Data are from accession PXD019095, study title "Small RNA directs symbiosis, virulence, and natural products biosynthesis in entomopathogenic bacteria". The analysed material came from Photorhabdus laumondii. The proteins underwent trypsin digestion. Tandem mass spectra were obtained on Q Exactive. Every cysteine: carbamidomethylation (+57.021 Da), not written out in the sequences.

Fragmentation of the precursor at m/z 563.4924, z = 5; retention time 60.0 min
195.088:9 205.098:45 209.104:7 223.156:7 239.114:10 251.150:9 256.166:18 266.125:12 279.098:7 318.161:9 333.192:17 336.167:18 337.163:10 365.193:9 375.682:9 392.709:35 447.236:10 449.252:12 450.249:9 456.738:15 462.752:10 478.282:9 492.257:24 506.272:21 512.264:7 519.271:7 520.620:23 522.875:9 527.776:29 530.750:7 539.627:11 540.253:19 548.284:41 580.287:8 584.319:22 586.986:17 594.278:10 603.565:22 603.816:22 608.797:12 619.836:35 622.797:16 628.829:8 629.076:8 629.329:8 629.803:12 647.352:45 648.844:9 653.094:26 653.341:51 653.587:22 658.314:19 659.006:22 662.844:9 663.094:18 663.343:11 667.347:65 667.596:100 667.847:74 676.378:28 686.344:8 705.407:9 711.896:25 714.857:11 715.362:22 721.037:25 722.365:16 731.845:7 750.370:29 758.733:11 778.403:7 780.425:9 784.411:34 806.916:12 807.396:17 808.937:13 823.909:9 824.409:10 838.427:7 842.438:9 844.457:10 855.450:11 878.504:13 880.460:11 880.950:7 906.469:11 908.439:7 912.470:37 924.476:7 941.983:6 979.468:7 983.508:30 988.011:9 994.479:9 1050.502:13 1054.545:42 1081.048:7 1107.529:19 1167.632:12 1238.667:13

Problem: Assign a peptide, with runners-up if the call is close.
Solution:
1. FGPTHIWDTAAGHAIAIAAGAHVTNWK | 0.99

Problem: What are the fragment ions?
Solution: 195.088: internal GH, 205.098: b2+, 209.104: internal HA, 223.156: internal HI-CO, 239.114: internal TH, 251.150: internal HI, 256.166: internal AIA, 266.125: internal AGH, 318.161: internal PTH-H2O, 333.192: y2+, 336.167: internal PTH, 337.163: internal AAGH, 365.193: internal GAHV, 392.709: y6++, 447.236: y3+, 449.252: internal PTHI, 456.738: y8++, 492.257: y9++, 512.264: a5+, 520.620: y15+++, 527.776: y10++, 539.627: y16+++, 540.253: b5+, 548.284: y4+, 584.319: y11++, 586.986: y18+++, 619.836: y12++, 647.352: y5+, 653.341: b6+, 659.006: y20+++, 676.378: y13++, 711.896: y14++, 721.037: y21+++, 731.845: b14++, 758.733: y22+++, 780.425: y15++, 784.411: y6+, 808.937: y16++, 823.909: b16++, 824.409: b16++ isotope, 838.427: y7-NH3+, 844.457: y17++, 855.450: y7+, 912.470: y8+, 983.508: y9+, 988.011: y20++, 1054.545: y10+, 1081.048: y21++, 1167.632: y11+, 1238.667: y12+

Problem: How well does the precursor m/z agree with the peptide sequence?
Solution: The calculated value is m/z 563.4912, and the resulting error is +2.1 ppm.